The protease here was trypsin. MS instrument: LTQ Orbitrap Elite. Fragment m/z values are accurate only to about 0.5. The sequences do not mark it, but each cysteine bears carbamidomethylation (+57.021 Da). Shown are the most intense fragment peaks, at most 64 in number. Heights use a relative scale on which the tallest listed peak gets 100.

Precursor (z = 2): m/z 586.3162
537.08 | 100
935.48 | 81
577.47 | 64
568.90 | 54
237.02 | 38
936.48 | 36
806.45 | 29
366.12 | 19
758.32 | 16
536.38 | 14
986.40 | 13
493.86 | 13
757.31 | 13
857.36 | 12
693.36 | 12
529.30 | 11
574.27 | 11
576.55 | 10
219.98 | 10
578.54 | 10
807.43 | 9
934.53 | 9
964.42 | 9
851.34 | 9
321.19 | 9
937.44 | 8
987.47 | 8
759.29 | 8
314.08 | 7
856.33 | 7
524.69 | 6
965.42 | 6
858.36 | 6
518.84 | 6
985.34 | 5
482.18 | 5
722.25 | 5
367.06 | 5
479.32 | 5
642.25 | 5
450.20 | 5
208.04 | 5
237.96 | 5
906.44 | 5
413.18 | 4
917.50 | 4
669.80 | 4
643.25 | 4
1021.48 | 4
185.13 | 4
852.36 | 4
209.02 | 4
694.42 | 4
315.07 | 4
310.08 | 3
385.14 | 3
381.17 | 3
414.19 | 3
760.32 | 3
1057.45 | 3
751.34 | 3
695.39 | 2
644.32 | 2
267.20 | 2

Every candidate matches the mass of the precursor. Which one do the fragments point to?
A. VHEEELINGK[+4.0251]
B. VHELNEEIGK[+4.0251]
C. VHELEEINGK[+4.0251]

Answer: B (VHELNEEIGK[+4.0251]).

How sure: confident
Ions assigned:
ion	m/z
y2 +GK[+4.0251]	208.04
y3 +I	321.19
y4 +E	450.20
y6 +NE	693.36
y7 +L	806.45
y8 +E	935.48
y9^2 +H	537.08
b2 +VH	237.02
b3 +E	366.12
b4 +L	479.32
b6 +NE	722.25
b7 +E	851.34
b8 +I	964.42
b9 +G	1021.48
y8-H2O	917.50
parent-H2O^2	577.47
b3 M+1	367.06
y6 M+1	694.42
y7 M+1	807.43
b7 M+1	852.36
y8 M+1	936.48
b8 M+1	965.42